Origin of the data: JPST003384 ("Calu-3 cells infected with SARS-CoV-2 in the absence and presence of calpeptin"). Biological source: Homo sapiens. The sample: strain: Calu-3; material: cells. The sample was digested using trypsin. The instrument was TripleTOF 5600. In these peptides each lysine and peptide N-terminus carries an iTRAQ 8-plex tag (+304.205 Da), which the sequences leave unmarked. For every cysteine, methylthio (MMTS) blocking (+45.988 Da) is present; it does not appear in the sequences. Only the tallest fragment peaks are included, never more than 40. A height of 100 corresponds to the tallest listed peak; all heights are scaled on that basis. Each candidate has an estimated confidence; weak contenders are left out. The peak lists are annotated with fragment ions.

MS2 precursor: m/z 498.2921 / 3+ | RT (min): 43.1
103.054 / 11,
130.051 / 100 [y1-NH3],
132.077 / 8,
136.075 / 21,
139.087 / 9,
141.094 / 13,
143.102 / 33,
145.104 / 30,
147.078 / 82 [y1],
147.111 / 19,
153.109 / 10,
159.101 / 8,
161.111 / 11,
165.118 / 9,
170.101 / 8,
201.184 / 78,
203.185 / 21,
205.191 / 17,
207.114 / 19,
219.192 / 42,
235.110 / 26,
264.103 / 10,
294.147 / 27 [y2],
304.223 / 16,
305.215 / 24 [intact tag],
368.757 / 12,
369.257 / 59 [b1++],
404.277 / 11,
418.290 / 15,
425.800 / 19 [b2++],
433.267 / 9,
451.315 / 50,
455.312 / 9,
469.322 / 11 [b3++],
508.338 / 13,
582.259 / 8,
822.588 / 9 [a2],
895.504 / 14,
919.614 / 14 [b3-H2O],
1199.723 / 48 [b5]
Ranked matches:
1) KLSFDFQ, 95%
PTMs: only the fixed ones
Monoisotopic mass: 1491.8547 Da
Explained intensity: 41%
Bond coverage: 5 of 6
Protein match: Tryptophan--tRNA ligase, cytoplasmic (WARS1, P23381)
Residues: 465-471
Species: Homo sapiens
Order taken from the database: F4-D5